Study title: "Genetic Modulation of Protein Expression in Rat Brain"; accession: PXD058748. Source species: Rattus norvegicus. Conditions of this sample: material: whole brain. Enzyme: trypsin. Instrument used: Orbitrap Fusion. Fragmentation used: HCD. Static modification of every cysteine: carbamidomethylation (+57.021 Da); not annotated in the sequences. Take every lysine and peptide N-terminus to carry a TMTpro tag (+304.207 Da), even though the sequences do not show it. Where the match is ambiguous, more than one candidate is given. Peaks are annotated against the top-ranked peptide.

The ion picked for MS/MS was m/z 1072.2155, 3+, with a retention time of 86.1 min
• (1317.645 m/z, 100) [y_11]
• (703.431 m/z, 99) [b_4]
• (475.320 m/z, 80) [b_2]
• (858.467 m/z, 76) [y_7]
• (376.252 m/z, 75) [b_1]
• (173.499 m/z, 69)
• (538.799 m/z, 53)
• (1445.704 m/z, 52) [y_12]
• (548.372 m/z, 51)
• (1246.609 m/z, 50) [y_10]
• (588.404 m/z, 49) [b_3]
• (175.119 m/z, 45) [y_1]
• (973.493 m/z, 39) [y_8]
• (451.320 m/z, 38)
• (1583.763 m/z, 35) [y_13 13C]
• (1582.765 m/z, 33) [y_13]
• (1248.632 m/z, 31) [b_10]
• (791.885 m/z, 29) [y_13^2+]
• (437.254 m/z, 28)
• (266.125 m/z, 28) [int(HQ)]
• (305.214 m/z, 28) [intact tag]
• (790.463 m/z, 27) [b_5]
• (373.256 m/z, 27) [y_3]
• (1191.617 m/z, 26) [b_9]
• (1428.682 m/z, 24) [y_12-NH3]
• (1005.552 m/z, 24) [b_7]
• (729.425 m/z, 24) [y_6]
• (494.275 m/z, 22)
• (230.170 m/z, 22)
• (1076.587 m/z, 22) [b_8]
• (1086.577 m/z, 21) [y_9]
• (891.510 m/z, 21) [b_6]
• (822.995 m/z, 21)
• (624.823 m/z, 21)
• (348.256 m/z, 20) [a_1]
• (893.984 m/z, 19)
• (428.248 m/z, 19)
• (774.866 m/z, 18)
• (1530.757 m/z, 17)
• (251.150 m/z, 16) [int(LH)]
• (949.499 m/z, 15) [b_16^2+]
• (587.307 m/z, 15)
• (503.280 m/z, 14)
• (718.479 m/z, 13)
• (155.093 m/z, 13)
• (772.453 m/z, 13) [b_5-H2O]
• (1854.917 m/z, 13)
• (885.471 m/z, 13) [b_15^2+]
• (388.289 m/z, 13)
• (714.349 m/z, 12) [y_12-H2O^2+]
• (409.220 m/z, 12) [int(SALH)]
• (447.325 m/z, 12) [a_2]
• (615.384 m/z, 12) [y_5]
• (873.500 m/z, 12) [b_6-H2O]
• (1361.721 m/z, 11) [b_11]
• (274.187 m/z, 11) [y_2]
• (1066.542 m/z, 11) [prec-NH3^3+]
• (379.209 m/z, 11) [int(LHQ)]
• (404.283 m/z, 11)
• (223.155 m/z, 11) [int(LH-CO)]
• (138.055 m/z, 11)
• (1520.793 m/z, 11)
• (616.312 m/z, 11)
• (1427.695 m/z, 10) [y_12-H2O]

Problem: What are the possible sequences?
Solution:
- AVLDSTNADGISALHQACIDENLEVVR [0.99]

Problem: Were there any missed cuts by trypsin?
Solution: None were missed.

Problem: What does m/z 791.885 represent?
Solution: For m/z 791.885, the assignment is y_13^2+: the last 13 residues (HQACIDENLEVVR), charge 2+.

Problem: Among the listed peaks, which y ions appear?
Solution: y1, y2, y3, y5, y6, y7, y8, y9, y10, y11, y12 and y13.